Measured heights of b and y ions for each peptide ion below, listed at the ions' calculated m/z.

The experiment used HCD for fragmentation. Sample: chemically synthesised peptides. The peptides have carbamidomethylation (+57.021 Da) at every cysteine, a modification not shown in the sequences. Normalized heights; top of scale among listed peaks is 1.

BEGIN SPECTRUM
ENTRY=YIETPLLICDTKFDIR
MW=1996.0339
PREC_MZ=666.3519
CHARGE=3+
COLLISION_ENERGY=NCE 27
peak	m/z	relative abundance	ion
1	745.905	1.00	y12²⁺
2	860.951	1.00	y14²⁺
3	288.203	0.57	y2
4	277.155	0.41	b2
5	796.429	0.35	y13²⁺
6	1054.499	0.17	y8
7	1167.583	0.15	y9
8	406.197	0.13	b3
9	917.493	0.11	y15²⁺
10	507.245	0.09	b4
11	640.837	0.08	y10²⁺
12	175.119	0.05	y1
13	697.379	0.05	y11²⁺
14	779.441	0.05	y6
15	894.468	0.05	y7
16	1280.667	0.05	y10
17	550.298	0.04	y4
18	584.295	0.04	y9²⁺
19	527.753	0.03	y8²⁺
20	390.224	0.02	y6²⁺
21	1490.804	0.02	y12
22	403.230	0.01	y3
23	678.393	0.01	y5
24	830.466	0.01	b7
END SPECTRUM

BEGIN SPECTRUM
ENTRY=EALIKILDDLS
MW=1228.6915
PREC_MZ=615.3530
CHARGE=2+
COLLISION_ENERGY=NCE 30
peak	m/z	relative abundance	ion
1	1011.572	1.00	b9
2	201.087	0.38	b2
3	314.171	0.32	b3
4	106.050	0.30	y1
5	803.451	0.22	y7
6	219.134	0.19	y2
7	668.434	0.18	b6
8	916.535	0.17	y8
9	781.518	0.13	b7
10	427.255	0.12	b4
11	1029.619	0.10	y9
12	896.545	0.09	b8
13	506.290	0.06	b9²⁺
14	555.350	0.04	b5
15	1124.656	0.04	b10
16	449.188	0.02	y4
17	675.356	0.02	y6
END SPECTRUM

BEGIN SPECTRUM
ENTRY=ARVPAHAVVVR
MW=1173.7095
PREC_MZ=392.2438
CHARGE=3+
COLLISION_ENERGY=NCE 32
peak	m/z	relative abundance	ion
1	495.304	1.00	b5
2	543.361	0.66	y5
3	472.324	0.44	y4
4	316.685	0.34	b6²⁺
5	175.119	0.31	y1
6	373.256	0.19	y3
7	352.204	0.15	b7²⁺
8	327.214	0.12	b3
9	340.714	0.10	y6²⁺
10	632.363	0.06	b6
11	274.187	0.05	y2
12	401.738	0.05	b8²⁺
13	680.420	0.05	y6
14	228.146	0.04	b2
END SPECTRUM

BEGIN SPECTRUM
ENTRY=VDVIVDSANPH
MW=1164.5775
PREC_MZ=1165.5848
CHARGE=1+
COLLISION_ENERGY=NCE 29
peak	m/z	relative abundance	ion
1	253.130	1.00	y2
2	525.242	0.53	y5
3	427.255	0.51	b4
4	156.077	0.43	y1
5	314.171	0.34	b3
6	367.172	0.33	y3
7	640.269	0.29	y6
8	913.463	0.23	b9
9	526.324	0.22	b5
10	799.420	0.21	b8
11	739.337	0.20	y7
12	438.210	0.17	y4
13	951.489	0.17	y9
14	641.350	0.13	b6
15	728.383	0.12	b7
16	852.421	0.07	y8
17	1010.515	0.06	b10
18	215.103	0.03	b2
END SPECTRUM

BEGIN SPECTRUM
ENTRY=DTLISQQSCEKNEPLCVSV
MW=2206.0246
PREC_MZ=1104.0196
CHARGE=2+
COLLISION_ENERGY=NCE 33
peak	m/z	relative abundance	ion
1	330.166	1.00	b3
2	443.250	0.46	b4
3	674.354	0.40	y6
4	217.082	0.38	b2
5	205.118	0.17	y2
6	464.217	0.17	y4
7	530.282	0.15	b5
8	767.346	0.10	b13²⁺
9	786.399	0.10	b7
10	1045.535	0.10	y9
11	873.431	0.06	b8
12	1421.640	0.06	y12
13	1533.685	0.06	b13
14	304.187	0.04	y3
15	658.341	0.04	b6
16	803.397	0.04	y7
17	1174.577	0.04	y10
18	1334.608	0.04	y11
19	1404.642	0.04	b12
20	815.872	0.02	b14²⁺
21	1290.599	0.02	b11
END SPECTRUM

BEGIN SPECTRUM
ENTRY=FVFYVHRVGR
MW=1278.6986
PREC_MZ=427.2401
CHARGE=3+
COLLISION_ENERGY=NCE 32
peak	m/z	relative abundance	ion
1	517.288	1.00	y8²⁺
2	443.754	0.21	y7²⁺
3	566.822	0.20	y9²⁺
4	175.119	0.08	y1
5	362.222	0.08	y6²⁺
6	247.144	0.07	b2
7	312.688	0.06	y5²⁺
8	331.209	0.04	y3
9	624.369	0.03	y5
10	232.140	0.02	y2
11	723.437	0.02	y6
END SPECTRUM

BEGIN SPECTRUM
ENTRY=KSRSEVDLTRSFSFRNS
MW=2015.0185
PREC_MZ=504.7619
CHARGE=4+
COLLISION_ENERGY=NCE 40
peak	m/z	relative abundance	ion
1	629.982	1.00	y16³⁺
2	607.817	0.55	y10²⁺
3	665.331	0.42	y11²⁺
4	551.275	0.26	y9²⁺
5	600.971	0.26	y15³⁺
6	106.050	0.23	y1
7	500.752	0.19	y8²⁺
8	610.294	0.13	y5
9	822.902	0.12	y14²⁺
10	844.395	0.12	y7
11	714.865	0.10	y12²⁺
12	757.363	0.10	y6
13	779.386	0.10	y13²⁺
14	523.262	0.09	y4
15	376.194	0.07	y3
16	588.310	0.05	b5
17	220.093	0.03	y2
END SPECTRUM

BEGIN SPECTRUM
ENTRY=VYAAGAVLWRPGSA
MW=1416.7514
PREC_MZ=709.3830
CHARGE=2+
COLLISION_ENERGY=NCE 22
peak	m/z	relative abundance	ion
1	673.342	1.00	y6
2	786.426	0.96	y7
3	331.161	0.83	y4
4	885.494	0.67	y8
5	1013.553	0.67	y10
6	487.262	0.64	y5
7	632.340	0.63	b7
8	1087.605	0.59	b10
9	533.272	0.53	b6
10	263.139	0.50	b2
11	334.176	0.47	b3
12	745.424	0.40	b8
13	1155.627	0.36	y12
14	1084.590	0.35	y11
15	931.504	0.23	b9
16	405.213	0.22	b4
17	956.531	0.17	y9
18	578.317	0.14	y12²⁺
19	462.235	0.13	b5
20	544.306	0.11	b10²⁺
21	659.849	0.06	y13²⁺
END SPECTRUM

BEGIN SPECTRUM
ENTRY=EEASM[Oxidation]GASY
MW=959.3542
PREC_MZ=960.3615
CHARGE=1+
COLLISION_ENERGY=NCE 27
peak	m/z	relative abundance	ion
1	692.256	1.00	b7
2	631.239	0.64	y6
3	544.207	0.63	y5
4	779.288	0.46	b8
5	621.218	0.42	b6
6	702.276	0.42	y7
7	564.197	0.36	b5
8	330.130	0.27	b3
9	259.092	0.10	b2
10	397.172	0.10	y4
11	269.113	0.07	y2
END SPECTRUM

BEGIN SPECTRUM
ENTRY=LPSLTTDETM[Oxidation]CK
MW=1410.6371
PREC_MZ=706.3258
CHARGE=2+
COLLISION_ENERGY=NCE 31
peak	m/z	relative abundance	ion
1	649.784	1.00	y11²⁺
2	1001.391	0.67	y8
3	1201.508	0.51	y10
4	900.344	0.41	y7
5	298.176	0.38	b3
6	1114.475	0.24	y9
7	211.144	0.21	b2
8	799.296	0.20	y6
9	684.269	0.17	y5
10	307.143	0.16	y2
11	555.227	0.13	y4
12	454.179	0.09	y3
13	411.260	0.08	b4
14	1298.560	0.08	y11
15	147.113	0.05	y1
16	512.308	0.05	b5
17	728.383	0.04	b7
18	501.199	0.02	y8²⁺
19	857.425	0.02	b8
END SPECTRUM

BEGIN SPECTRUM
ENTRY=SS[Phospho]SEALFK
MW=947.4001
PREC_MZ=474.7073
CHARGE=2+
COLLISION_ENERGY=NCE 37
peak	m/z	relative abundance	ion
1	294.181	1.00	y2
2	147.113	0.70	y1
3	478.302	0.41	y4
4	407.265	0.28	y3
5	607.345	0.22	y5
6	694.377	0.08	y6
7	255.038	0.04	b2
END SPECTRUM

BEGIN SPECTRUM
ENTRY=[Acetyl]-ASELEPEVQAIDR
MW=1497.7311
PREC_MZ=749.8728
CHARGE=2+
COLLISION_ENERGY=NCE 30
peak	m/z	relative abundance	ion
1	927.489	1.00	y8
2	330.130	0.43	b3
3	443.214	0.24	b4
4	1056.532	0.23	y9
5	464.248	0.10	y8²⁺
6	175.119	0.06	y1
7	602.326	0.06	y5
8	1169.616	0.06	y10
9	474.267	0.05	y4
10	701.394	0.05	y6
11	201.087	0.04	b2
12	290.146	0.04	y2
13	572.256	0.03	b5
14	403.230	0.02	y3
15	830.437	0.02	y7
END SPECTRUM

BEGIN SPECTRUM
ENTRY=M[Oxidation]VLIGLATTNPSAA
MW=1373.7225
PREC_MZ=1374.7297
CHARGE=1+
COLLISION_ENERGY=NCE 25
peak	m/z	relative abundance	ion
1	714.422	1.00	b7
2	1030.560	0.91	b10
3	815.470	0.52	b8
4	643.385	0.49	b6
5	345.177	0.38	y4
6	902.458	0.33	y10
7	473.279	0.30	b4
8	530.301	0.27	b5
9	360.195	0.23	b3
10	732.352	0.20	y8
11	459.220	0.18	y5
12	661.315	0.18	y7
13	1285.682	0.16	b13
14	916.517	0.14	b9
15	1015.542	0.12	y11
END SPECTRUM